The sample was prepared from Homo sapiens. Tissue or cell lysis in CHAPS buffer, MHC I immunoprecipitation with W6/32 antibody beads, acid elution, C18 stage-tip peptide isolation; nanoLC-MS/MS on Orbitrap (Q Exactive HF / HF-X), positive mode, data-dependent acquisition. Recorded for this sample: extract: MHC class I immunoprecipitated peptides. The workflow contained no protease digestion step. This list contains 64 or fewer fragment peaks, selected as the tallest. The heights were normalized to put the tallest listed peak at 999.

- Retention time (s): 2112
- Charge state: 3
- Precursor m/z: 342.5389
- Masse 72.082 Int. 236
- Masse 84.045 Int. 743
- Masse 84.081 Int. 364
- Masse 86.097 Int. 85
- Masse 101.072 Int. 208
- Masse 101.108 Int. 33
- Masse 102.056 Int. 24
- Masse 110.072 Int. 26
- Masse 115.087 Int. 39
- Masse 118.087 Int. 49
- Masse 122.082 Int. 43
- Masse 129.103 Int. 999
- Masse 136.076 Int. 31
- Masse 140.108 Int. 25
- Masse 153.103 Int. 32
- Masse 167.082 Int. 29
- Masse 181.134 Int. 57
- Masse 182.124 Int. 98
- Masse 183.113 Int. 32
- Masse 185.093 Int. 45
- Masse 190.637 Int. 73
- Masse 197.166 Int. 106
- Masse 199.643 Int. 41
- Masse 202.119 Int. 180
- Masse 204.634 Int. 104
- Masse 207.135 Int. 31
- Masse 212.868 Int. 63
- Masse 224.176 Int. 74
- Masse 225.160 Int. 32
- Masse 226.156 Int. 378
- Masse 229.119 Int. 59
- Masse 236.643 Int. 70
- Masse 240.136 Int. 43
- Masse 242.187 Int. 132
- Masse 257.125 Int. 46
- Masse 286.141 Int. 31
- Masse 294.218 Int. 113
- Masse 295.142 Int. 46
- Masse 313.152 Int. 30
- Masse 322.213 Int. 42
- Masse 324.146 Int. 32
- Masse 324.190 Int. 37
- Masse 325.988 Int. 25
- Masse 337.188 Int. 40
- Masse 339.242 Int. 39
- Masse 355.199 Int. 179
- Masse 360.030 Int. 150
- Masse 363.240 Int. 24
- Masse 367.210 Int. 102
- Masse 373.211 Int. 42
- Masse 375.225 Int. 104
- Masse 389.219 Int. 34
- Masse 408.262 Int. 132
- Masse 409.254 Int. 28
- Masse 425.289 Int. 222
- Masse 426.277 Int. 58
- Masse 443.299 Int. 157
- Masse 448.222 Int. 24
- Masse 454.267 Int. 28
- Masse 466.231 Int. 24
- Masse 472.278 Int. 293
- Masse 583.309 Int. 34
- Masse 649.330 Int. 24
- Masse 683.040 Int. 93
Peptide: KLPSQPKEV
Match probability: 0.99
Modifications: none
Precursor error: +3.1 ppm
Share of listed intensity explained: 48%
Bond coverage: 6 of 8
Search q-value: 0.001
Protein's organism: Homo sapiens
Residues the ladder does not order: K1-L2, K7-E8
Interpreted peaks: 118.087 [y1+], 375.225 [y3+], 472.278 [y4+], 236.643 [y4++], 242.187 [b2+], 339.242 [b3+], 426.277 [b4+], 229.119 [y2-H2O+], 454.267 [y4-H2O+], 583.309 [y5-NH3+], 224.176 [b2-H2O+], 225.160 [b2-NH3+], 322.213 [b3-NH3+], 408.262 [b4-H2O+], 204.634 [b4-H2O++], 101.108 [a1+], 295.142 [internal-PSQ-H2O], 313.152 [internal-PSQ], 337.188 [internal-PKE-H2O], 355.199 [internal-PKE], 72.082 [immonium V], 84.045 [immonium E-H2O], 84.081 [immonium K-NH3], 86.097 [immonium L/I], 101.072 [immonium Q], 102.056 [immonium E]